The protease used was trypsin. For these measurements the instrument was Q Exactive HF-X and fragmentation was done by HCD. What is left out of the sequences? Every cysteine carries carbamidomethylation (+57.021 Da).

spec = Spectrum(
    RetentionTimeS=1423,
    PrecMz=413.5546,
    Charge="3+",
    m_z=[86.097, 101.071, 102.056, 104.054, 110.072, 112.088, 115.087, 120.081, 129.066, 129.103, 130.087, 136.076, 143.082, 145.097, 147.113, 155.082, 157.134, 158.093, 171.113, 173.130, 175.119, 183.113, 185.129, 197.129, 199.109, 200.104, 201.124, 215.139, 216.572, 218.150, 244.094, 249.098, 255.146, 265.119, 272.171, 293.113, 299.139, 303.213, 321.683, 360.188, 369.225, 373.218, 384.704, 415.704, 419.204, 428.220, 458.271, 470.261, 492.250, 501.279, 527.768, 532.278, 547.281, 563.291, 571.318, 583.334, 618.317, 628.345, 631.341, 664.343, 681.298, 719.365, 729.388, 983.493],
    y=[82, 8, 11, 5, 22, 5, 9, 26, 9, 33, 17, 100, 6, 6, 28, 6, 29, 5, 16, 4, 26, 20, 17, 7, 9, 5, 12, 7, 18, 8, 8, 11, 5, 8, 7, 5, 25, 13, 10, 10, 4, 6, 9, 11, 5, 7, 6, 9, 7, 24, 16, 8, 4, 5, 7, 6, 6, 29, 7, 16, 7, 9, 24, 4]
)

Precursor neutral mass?
1237.642 Da, calculated as (m/z − 1.00728) × 3.

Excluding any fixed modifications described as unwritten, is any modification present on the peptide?
No modification to report.

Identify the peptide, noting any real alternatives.
LAAGASHVDQAAK (prob. 0.99)

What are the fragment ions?
147.113 = y1 +K | 218.150 = y2 +A | 145.097 = y3²⁺ +A | 532.278 = y5 +DQ | 631.341 = y6 +V | 384.704 = y7²⁺ +H | 428.220 = y8²⁺ +S | 983.493 = y10 +GA | 492.250 = y10²⁺ | 527.768 = y11²⁺ +A | 563.291 = y12²⁺ +A | 185.129 = b2 +LA | 129.103 = y1-H2O | 130.087 = y1-NH3 | 201.124 = y2-NH3 | 157.134 = a2 | 200.104 = AAG internal | 86.097 = immonium L/I | 101.071 = immonium Q | 110.072 = immonium H

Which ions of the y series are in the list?
y1, y2, y3, y5, y6, y7, y8, y10, y11 and y12.